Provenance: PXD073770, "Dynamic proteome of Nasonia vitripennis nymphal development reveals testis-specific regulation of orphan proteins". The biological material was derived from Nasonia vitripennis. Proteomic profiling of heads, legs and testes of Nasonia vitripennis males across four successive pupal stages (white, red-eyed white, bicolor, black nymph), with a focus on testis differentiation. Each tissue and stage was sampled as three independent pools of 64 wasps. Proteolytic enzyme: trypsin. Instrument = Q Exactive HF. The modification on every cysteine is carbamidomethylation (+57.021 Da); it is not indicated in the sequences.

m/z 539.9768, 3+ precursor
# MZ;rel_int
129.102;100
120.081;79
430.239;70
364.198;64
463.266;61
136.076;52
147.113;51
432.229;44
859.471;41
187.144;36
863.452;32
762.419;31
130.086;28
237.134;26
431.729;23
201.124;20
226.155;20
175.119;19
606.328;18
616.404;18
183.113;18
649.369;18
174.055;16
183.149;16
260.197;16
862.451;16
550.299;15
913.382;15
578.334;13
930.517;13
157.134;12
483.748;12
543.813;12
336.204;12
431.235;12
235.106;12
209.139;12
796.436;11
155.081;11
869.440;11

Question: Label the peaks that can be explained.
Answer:
m/z 129.102: y1-H2O
m/z 130.086: y1-NH3
m/z 147.113: y1
m/z 260.197: y2
m/z 336.204: a3
m/z 364.198: b3
m/z 430.239: y8(2+)
m/z 463.266: b4
m/z 578.334: y11(2+)
m/z 606.328: y5
m/z 762.419: y7
m/z 859.471: y8

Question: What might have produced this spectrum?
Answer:
* [Acetyl]-ALHVPKAPGVSQMLK, 99%